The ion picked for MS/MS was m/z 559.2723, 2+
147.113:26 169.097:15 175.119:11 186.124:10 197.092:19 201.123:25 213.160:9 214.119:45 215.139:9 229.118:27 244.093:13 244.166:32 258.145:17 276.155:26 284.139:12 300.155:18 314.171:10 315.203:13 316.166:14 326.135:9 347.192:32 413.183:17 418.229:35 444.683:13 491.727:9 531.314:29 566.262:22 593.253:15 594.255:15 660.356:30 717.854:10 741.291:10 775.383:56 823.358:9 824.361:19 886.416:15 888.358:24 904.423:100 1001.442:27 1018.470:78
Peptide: VNEDELAAEK, 99%
Molecular formula: C46H76N12O20
Precursor error: +0.1 ppm
Matched intensity: 62%
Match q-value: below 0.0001
Protein match: Nucleolar protein 8 (Nol8, Q3UHX0)
Protein positions: 884-893
Organism: Mus musculus
Precursor neutral mass: 1116.530 Da
Annotated peaks:
147.113 26 y1
169.097 15 none
175.119 11 none
186.124 10 a2
197.092 19 b2-NH3
201.123 25 none
213.160 9 none
214.119 45 b2
215.139 9 none
229.118 27 none
244.093 13 NE internal
244.166 32 none
258.145 17 y2-H2O
276.155 26 y2
284.139 12 none
300.155 18 none
314.171 10 ELA internal
315.203 13 none
316.166 14 none
326.135 9 b3-NH3
347.192 32 y3
413.183 17 none
418.229 35 y4
444.683 13 none
491.727 9 none
531.314 29 y5
566.262 22 none
593.253 15 none
594.255 15 none
660.356 30 y6
717.854 10 none
741.291 10 none
775.383 56 y7
823.358 9 none
824.361 19 none
886.416 15 y8-H2O
888.358 24 none
904.423 100 y8
1001.442 27 y9-NH3
1018.470 78 y9

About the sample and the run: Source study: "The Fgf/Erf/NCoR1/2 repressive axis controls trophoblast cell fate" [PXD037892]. Organism of origin: Mus musculus. The study asks how Fgf/Erk signalling inhibition in mouse trophoblast stem cells turns the repressor Erf into a partner of the NCoR1/2 co-repressor complex to drive differentiation. Flag-tagged Erf or Tbl1x was pulled down from nuclear extracts of PD0325901-treated cells and interactors were identified by mass spectrometry. These two runs are Tbl1x-3xFlag pull-downs after PD treatment. The sample: strain: TSGFP trophoblast stem cell line; material: trophoblast stem cells; genotype: Tbl1x-3xFlag overexpression; treatment: PD0325901; dose: 3 µM; extract: anti-FLAG co-immunoprecipitation of nuclear extract, on-bead digest; method: Orbitrap Fusion Lumos. enzyme=trypsin. Fragmentation used: HCD.